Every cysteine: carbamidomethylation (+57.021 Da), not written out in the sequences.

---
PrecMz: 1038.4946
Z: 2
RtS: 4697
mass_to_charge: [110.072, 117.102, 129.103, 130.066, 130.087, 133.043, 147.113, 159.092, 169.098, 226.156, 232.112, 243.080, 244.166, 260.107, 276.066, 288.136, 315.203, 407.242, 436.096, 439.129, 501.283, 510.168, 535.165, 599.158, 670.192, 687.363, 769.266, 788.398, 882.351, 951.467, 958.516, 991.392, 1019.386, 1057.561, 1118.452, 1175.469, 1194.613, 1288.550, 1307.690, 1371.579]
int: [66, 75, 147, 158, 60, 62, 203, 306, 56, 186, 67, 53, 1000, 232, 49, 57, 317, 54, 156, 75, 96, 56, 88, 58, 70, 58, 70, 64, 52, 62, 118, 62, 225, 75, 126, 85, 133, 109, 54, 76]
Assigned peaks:
- 110.072: imm. H
- 129.103: y1-H2O
- 130.087: y1-NH3
- 133.043: imm. C(cam)
- 147.113: y1
- 159.092: imm. W
- 169.098: internal AP
- 226.156: y2-H2O
- 232.112: a2
- 244.166: y2
- 260.107: b2
- 276.066: internal CD
- 288.136: internal TW
- 315.203: y3
- 407.242: internal LHVG
- 436.096: internal CCD
- 439.129: internal CDY
- 501.283: y4
- 510.168: internal CDYA
- 535.165: b4
- 599.158: internal CCDY
- 687.363: y5
- 769.266: b6
- 882.351: b7
- 958.516: y8
Putative peptide: VCCDYALHVGITWWAPK (prob. 0.99)
Molecular formula: C96H138N24O24S2
Monoisotopic mass: 2074.9757 Da
Matched intensity: 72%
Neutral mass: 2074.975 Da
Order not shown by the fragments: V1-C2, C3-D4, Y5-A6, H8-V9, G10-T12

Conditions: The sample material stems from Homo sapiens. The sample: clinical group: histologically normal; time: adult; material: retina; extract: SDS-PAGE gel protein fractionation; method: gel fractionation, LTQ Orbitrap Elite; fraction: 11. Enzyme: trypsin. Fragmentation by HCD.